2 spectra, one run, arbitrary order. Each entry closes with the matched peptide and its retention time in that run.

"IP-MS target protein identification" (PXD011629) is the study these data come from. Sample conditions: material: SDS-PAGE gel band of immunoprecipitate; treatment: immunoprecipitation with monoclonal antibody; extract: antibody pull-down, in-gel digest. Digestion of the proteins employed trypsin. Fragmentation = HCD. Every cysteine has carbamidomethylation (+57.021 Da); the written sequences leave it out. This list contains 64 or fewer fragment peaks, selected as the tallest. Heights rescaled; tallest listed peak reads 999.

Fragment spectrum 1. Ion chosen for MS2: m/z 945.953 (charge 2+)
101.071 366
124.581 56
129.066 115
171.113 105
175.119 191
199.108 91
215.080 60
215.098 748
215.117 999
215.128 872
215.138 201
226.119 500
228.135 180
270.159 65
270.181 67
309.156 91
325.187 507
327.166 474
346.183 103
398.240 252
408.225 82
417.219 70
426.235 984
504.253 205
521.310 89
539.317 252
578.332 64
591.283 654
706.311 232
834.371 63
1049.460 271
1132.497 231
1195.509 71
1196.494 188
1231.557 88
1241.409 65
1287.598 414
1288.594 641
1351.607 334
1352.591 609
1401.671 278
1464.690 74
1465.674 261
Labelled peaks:
m/z 175.119: y1 +R
m/z 346.183: y3 +GN
m/z 417.219: y4 +A
m/z 504.253: y5 +S
m/z 591.283: y6 +S
m/z 706.311: y7 +N[Deamidated]
m/z 834.371: y8 +Q
m/z 1049.460: y10 +QS
m/z 1196.494: y11 +M[Oxidation]
m/z 1352.591: y13 +GV
m/z 1465.674: y14 +I
m/z 199.108: b2 +TP
m/z 327.166: b3 +Q
m/z 426.235: b4 +V
m/z 539.317: b5 +I
m/z 1132.497: y11-CH4SO
m/z 1288.594: y13-CH4SO
m/z 1401.671: y14-CH4SO
m/z 309.156: b3-H2O
m/z 408.225: b4-H2O
m/z 521.310: b5-H2O
m/z 578.332: b6-H2O
m/z 171.113: a2
m/z 398.240: a4
m/z 129.066: internal-AG
m/z 226.119: internal-PQ
m/z 228.135: internal-QV
m/z 270.181: internal-VIG
m/z 325.187: internal-PQV
m/z 101.071: immonium Q
ID: TPQVIGVM[Oxidation]QSQN[Deamidated]SSAGNR [99%]
Elution time: 31.0 minutes

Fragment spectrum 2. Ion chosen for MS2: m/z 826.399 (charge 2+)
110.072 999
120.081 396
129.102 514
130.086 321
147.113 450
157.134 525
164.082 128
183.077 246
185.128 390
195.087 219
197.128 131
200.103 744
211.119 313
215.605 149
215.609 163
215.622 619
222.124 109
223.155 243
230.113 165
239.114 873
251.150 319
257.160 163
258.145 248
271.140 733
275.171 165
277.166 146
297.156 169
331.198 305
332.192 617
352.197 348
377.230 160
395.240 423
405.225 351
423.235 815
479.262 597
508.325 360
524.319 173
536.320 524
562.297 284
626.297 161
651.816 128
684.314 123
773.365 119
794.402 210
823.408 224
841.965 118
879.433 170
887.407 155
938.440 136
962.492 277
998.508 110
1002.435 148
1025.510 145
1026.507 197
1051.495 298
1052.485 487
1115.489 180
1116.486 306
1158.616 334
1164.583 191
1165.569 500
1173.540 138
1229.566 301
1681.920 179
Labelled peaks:
m/z 147.113: y1 +K
m/z 275.171: y2 +Q
m/z 332.192: y3 +G
m/z 479.262: y4 +F
m/z 626.297: y5 +M[Oxidation]
m/z 773.365: y6 +F
m/z 887.407: y7 +N
m/z 1002.435: y8 +N[Deamidated]
m/z 1116.486: y9 +N
m/z 1229.566: y10 +L
m/z 185.128: b2 +AI
m/z 423.235: b4 +TH
m/z 536.320: b5 +L
m/z 879.433: b8 +NN[Deamidated]N
m/z 1026.507: b9 +F
m/z 1173.540: b10 +M[Oxidation]
m/z 129.102: y1-H2O
m/z 130.086: y1-NH3
m/z 257.160: y2-H2O
m/z 258.145: y2-NH3
m/z 562.297: y5-CH4SO
m/z 823.408: y7-CH4SO
m/z 938.440: y8-CH4SO
m/z 1052.485: y9-CH4SO
m/z 1165.569: y10-CH4SO
m/z 405.225: b4-H2O
m/z 157.134: a2
m/z 395.240: a4
m/z 508.325: a5
m/z 998.508: a9
m/z 794.402: precursor-CH4SO^2
m/z 211.119: internal-TH-CO
m/z 223.155: internal-HL-CO
m/z 239.114: internal-TH
m/z 251.150: internal-HL
m/z 352.197: internal-ITH
m/z 110.072: immonium H
m/z 120.081: immonium F
ID: AITHLNN[Deamidated]NFM[Oxidation]FGQK [90%] or AITHLNNN[Deamidated]FM[Oxidation]FGQK [10%]
The fragments leave the site open.
Elution time: 39.2 minutes